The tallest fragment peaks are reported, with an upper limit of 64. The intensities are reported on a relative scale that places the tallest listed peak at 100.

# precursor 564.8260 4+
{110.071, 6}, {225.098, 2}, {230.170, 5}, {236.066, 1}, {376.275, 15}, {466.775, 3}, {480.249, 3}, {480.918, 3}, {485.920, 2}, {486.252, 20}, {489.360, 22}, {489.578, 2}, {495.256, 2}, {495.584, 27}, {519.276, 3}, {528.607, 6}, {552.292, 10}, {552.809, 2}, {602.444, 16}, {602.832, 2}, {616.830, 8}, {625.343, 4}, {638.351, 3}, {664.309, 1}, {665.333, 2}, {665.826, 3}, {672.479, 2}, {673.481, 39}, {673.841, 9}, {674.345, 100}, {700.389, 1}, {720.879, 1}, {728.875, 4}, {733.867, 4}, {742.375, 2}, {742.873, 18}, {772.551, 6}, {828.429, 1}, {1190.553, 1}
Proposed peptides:
#1 [TMT6plex]-EESK[TMT6plex]GNEDHVAIIK[TMT6plex] (confidence 99%)
Chemical formula: C90[13C]12H169N22[15N]3O31 | Monoisotopic mass: 2255.2730 Da | Mass error: +0.8 ppm | Share of listed intensity explained: 77% | Order taken from the database: E1-K4, G5-E7
Ion assignments: 110.071 is imm. H; 230.170 is cleaved tag; 376.275 is y1+; 466.775 is b4++; 489.360 is y2+; 495.584 is b9+++; 528.607 is b10+++; 602.444 is y3+; 616.830 is b7++; 665.333 is b8-H2O++; 665.826 is b8-NH3++; 673.481 is y4+; 674.345 is b8++; 733.867 is b9-H2O++; 742.873 is b9++; 772.551 is y5+

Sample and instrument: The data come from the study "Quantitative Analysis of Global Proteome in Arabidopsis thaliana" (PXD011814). Organism(s): Arabidopsis thaliana. Liquid nitrogen grinding, urea lysis, TCA precipitation, trypsin digestion, TMT 6-plex labelling, high pH RP-HPLC into 18 fractions, nanoLC-MS/MS on Q Exactive with EASY-nLC 1000. Experimental condition: material: seedling. Proteins were digested with trypsin. Mass spectrometer Q Exactive, fragmentation HCD.